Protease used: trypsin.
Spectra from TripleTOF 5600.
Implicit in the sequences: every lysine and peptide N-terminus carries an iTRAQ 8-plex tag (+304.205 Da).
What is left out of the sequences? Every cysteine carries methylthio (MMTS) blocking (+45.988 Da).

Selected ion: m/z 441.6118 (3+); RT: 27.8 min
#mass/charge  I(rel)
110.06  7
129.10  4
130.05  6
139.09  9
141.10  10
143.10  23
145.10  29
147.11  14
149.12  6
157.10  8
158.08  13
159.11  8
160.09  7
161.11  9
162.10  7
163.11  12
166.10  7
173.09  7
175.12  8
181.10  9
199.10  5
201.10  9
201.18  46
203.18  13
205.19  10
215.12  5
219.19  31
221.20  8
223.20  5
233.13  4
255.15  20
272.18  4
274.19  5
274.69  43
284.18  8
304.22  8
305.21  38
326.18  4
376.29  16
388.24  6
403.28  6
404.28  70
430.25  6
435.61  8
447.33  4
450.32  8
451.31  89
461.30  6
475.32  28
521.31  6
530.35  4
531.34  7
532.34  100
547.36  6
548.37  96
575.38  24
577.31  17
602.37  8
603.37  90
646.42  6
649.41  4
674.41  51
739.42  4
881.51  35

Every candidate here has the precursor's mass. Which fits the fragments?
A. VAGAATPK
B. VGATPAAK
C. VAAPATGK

A, that is, VAGAATPK.

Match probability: 99%
Ions assigned:
- 451.31: y1
- 548.37: y2
- 274.69: y2²⁺
- 649.41: y3
- 404.28: b1
- 475.32: b2
- 532.34: b3
- 603.37: b4
- 674.41: b5
- 531.34: y2-NH3
- 376.29: a1
- 447.33: a2
- 575.38: a4
- 646.42: a5
- 435.61: prec-H2O³⁺
- 173.09: internal AT
- 305.21: tag ion